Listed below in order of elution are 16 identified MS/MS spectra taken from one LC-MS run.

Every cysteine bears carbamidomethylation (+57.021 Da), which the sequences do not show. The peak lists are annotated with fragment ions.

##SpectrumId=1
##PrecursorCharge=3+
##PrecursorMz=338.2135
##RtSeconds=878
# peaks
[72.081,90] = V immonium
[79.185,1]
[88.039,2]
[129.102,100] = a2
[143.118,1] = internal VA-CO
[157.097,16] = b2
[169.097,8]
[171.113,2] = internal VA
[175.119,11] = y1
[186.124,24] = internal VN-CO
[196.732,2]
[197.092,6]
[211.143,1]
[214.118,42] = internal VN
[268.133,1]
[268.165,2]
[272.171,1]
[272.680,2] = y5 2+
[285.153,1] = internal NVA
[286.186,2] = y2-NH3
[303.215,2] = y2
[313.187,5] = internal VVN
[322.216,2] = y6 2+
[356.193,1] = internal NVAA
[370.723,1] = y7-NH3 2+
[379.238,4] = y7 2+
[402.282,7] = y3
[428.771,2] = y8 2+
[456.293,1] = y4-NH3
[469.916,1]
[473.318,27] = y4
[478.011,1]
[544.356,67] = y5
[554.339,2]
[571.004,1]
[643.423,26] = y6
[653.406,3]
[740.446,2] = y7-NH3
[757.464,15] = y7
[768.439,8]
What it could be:
1. GVVNVAAVKR, probability 0.99

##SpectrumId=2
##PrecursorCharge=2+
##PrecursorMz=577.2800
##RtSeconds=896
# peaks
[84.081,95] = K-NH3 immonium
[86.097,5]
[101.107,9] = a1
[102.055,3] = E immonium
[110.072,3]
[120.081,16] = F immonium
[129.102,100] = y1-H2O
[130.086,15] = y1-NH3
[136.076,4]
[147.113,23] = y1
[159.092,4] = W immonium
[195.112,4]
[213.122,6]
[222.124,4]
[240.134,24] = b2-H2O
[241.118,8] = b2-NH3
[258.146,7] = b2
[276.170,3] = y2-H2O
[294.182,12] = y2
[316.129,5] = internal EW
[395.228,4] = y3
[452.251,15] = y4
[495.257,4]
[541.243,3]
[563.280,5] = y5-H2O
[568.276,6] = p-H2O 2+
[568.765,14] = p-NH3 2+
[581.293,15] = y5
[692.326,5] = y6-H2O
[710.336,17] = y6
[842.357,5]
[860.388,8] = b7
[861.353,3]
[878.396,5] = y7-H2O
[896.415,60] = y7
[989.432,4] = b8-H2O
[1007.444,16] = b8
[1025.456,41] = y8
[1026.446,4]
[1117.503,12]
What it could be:
1. KEWEEGTFK, probability 0.99

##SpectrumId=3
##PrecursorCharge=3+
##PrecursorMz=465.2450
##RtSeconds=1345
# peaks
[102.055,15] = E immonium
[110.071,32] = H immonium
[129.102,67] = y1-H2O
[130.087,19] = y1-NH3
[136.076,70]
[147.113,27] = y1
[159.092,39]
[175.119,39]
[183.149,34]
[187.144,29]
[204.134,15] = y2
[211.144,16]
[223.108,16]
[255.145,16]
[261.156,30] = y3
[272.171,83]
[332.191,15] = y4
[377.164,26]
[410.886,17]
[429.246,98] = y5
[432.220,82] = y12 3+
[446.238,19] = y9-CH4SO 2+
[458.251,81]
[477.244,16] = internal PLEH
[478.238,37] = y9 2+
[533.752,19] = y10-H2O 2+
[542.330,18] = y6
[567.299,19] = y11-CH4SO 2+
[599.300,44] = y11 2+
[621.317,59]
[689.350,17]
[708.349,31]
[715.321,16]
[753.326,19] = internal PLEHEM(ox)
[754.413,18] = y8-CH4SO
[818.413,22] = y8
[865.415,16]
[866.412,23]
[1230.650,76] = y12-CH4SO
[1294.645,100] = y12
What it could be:
1. VPLEHEM(ox)LPAGGK, probability 0.99

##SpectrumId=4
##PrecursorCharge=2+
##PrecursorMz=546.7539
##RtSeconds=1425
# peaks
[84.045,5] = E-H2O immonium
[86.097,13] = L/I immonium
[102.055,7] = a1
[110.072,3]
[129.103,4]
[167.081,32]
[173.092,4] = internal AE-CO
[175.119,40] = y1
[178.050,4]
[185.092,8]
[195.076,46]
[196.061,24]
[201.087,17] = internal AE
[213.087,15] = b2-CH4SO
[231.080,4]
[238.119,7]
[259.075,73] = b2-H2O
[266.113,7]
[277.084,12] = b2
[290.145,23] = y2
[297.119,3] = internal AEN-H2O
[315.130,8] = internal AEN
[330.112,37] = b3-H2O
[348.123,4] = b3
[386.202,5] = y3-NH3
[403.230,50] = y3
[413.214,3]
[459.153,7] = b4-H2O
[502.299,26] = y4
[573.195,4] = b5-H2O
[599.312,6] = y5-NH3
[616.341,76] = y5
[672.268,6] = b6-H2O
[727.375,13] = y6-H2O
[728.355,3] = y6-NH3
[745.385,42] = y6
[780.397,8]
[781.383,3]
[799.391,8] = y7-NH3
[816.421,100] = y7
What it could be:
1. EM(ox)AENVLDR, probability 0.99

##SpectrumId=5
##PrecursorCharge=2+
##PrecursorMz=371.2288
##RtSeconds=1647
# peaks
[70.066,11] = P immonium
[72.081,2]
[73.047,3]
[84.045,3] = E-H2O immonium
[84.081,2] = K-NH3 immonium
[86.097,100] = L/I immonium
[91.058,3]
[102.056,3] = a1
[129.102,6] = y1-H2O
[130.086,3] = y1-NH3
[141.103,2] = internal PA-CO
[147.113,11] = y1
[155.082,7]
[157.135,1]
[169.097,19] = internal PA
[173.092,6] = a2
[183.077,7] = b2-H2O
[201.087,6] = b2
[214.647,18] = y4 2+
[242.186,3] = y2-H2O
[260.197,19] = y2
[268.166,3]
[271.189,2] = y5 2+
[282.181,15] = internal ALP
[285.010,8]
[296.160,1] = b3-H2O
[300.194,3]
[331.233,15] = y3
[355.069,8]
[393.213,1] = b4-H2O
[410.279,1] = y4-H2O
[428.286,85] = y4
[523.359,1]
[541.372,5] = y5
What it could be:
1. EALPALK, probability 0.99

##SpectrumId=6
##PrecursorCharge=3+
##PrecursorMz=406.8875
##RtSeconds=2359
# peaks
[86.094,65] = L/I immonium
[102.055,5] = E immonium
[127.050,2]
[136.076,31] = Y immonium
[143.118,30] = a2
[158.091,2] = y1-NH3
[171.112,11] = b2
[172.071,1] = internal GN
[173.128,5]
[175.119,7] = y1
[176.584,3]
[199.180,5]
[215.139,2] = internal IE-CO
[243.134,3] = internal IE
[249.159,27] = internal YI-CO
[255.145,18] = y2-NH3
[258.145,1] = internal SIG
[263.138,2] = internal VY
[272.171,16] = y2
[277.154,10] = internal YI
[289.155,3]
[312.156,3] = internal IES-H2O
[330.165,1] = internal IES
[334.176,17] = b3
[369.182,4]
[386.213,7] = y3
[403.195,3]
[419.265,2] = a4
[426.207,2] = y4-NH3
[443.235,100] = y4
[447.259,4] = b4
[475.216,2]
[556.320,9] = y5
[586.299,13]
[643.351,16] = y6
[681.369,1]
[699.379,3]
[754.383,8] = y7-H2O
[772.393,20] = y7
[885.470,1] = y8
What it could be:
1. AVYIESIGNPR, probability 0.99

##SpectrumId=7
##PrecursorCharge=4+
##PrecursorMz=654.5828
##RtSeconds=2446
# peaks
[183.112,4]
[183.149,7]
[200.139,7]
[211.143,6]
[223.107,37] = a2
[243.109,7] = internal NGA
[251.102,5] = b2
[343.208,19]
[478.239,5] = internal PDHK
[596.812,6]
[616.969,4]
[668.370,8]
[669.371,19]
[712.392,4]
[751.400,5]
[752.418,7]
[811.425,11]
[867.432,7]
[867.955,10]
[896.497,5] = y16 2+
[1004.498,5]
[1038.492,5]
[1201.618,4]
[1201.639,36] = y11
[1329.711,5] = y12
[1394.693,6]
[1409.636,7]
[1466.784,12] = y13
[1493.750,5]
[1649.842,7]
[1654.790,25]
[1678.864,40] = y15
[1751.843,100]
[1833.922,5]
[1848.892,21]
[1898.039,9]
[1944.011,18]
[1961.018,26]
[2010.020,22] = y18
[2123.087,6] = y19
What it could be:
1. SYNGAISMLPDHKPCGTVLEAAKR, probability 0.90

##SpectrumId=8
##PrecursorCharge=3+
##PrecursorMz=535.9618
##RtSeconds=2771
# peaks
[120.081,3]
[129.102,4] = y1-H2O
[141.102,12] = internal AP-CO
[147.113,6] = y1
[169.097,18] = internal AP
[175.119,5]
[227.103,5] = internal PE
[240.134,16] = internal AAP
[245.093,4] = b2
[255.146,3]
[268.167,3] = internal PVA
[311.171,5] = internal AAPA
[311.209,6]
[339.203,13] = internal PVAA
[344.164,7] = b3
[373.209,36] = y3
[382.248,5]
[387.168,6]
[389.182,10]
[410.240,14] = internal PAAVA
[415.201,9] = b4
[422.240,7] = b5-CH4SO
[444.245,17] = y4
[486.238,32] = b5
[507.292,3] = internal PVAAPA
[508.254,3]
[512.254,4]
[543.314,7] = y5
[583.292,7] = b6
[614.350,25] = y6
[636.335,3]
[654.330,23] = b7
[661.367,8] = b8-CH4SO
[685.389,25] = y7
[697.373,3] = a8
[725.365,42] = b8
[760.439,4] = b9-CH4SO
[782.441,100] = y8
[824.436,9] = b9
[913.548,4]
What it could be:
1. M(ox)PVAAPAAVPAAVAPEK, probability 0.99

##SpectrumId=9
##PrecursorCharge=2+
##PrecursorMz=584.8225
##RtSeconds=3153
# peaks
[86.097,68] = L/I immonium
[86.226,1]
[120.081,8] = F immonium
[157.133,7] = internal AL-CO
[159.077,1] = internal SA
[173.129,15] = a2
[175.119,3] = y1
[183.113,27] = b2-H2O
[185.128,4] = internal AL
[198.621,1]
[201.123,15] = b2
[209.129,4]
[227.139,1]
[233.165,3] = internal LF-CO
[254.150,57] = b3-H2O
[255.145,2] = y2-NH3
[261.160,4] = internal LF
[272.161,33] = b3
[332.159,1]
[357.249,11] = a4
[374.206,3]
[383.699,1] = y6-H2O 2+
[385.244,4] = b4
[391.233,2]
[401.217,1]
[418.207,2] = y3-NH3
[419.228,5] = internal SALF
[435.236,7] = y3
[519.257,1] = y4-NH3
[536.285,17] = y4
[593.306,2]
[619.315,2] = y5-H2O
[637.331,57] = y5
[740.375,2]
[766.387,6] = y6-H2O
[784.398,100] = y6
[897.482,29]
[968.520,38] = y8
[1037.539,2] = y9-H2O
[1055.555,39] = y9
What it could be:
1. ISALFTTYPR, probability 0.99

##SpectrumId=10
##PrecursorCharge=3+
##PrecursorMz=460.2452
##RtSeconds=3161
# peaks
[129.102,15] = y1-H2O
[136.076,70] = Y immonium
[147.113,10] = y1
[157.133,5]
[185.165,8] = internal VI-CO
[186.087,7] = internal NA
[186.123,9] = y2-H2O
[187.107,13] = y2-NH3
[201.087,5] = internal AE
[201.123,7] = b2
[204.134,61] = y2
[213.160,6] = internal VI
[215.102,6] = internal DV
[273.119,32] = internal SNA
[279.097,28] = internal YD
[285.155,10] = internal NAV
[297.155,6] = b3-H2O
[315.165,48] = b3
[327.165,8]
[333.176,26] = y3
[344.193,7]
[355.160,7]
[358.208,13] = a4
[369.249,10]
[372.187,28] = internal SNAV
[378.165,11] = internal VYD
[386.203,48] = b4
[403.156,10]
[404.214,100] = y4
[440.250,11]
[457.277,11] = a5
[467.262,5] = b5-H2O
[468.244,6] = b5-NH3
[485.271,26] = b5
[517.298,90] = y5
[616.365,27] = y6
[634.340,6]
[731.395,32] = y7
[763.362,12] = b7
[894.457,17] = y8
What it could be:
1. ISNAVYDVIAEGK, probability 0.99

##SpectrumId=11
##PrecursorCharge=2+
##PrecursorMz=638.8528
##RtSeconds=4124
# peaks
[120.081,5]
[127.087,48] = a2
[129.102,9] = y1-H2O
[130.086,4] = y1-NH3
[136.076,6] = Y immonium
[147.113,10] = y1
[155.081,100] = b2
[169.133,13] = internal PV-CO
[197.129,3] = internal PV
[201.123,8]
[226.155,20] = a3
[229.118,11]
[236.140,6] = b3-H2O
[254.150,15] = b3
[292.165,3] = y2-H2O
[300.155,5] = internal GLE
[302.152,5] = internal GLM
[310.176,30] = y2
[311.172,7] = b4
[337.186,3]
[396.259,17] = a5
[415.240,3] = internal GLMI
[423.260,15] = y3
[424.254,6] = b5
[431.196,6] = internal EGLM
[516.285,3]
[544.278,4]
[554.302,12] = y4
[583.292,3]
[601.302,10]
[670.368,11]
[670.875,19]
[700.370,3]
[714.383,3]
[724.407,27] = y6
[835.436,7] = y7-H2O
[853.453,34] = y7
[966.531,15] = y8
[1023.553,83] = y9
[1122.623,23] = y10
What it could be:
1. GPVGLEGLMIYK, probability 0.99

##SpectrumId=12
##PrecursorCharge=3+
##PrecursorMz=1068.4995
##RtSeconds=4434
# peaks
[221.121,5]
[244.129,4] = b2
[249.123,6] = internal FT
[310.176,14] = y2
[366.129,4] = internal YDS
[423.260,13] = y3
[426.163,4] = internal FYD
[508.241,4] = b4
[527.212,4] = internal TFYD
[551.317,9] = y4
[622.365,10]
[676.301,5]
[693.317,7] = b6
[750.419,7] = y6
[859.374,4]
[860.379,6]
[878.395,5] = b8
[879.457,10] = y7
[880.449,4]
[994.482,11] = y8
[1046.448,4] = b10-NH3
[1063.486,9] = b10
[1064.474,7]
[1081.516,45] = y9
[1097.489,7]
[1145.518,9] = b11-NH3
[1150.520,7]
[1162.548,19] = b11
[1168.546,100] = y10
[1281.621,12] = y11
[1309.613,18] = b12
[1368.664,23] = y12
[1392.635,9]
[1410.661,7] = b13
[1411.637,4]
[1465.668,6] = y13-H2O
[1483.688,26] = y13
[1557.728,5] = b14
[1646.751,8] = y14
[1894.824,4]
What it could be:
1. DKYTNAGQGQVFTFYDSLSSDEQAQLYK, probability 0.99

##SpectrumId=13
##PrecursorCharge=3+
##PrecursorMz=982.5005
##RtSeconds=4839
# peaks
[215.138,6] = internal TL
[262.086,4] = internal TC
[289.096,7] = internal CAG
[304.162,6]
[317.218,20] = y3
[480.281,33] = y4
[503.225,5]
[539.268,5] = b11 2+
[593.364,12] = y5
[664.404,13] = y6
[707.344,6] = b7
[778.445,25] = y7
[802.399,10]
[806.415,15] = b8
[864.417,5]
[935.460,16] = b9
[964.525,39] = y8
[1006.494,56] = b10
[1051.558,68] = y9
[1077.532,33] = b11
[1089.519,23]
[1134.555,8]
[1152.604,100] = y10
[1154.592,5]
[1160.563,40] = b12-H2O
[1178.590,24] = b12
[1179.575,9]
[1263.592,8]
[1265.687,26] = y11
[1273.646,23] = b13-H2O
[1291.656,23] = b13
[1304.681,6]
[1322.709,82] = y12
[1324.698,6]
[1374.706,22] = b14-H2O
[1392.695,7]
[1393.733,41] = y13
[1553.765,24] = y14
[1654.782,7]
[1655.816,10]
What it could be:
1. APSNLSHVEAATLTCAGLTSWNALYGLK, probability 0.99

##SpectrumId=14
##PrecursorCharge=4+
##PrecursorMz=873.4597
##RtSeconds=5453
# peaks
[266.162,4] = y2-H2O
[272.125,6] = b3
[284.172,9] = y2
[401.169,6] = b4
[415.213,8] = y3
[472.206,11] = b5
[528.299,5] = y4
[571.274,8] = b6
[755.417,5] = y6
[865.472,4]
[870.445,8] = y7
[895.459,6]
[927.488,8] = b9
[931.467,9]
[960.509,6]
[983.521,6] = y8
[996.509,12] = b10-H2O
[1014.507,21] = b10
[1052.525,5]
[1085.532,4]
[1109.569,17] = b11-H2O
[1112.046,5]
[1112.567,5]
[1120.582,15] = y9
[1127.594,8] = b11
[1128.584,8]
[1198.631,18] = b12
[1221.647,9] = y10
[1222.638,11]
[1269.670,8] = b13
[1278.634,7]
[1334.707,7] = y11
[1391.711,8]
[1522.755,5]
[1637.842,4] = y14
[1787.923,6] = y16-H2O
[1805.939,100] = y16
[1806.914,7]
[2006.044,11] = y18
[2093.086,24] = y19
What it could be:
1. AAEEAVDKLSIAAESSIPAATMLTHLDNIIMHK, probability 0.90

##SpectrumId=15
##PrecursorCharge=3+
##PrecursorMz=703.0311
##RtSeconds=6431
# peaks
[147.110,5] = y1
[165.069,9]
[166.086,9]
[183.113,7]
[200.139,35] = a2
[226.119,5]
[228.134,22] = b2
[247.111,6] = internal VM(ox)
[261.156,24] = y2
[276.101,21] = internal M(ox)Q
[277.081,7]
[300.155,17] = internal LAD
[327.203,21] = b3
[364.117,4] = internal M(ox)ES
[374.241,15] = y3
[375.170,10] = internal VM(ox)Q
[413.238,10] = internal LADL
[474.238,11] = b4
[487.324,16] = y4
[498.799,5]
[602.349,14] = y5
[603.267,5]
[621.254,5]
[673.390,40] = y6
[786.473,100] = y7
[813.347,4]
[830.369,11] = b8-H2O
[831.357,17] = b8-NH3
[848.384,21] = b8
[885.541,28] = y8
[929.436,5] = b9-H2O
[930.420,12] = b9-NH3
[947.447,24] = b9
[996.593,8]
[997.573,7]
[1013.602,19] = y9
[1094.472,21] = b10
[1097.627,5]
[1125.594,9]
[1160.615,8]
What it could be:
1. NLVM(ox)ESSAVM(ox)QVLADLLNK, probability 0.99

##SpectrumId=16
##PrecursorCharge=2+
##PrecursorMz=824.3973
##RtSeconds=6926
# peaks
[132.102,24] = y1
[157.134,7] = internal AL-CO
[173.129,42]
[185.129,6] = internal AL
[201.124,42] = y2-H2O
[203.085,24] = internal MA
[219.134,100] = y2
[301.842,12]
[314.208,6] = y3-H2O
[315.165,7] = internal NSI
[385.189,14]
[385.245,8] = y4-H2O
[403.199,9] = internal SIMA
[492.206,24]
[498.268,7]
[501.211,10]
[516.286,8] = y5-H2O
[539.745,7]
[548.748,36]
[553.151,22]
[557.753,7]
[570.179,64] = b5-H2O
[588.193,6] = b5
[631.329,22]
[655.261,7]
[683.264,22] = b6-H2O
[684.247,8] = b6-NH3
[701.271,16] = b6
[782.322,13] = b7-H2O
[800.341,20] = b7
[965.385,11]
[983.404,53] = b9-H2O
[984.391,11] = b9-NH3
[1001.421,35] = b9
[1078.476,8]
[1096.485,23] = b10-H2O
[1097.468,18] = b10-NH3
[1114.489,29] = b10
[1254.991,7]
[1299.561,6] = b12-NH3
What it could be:
1. ENDNDIVNSIMALSI, probability 0.99

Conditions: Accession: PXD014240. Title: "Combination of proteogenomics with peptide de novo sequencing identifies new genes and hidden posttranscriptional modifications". The sample comes from Sordaria macrospora. Experimental condition: strain: R19027 (wild type); genotype: wild type; genome: PRJNA391581; material: mycelium; time: 7 days; medium: BMM liquid medium; method: trypsin digestion, pH 8. Proteolysis was carried out with trypsin.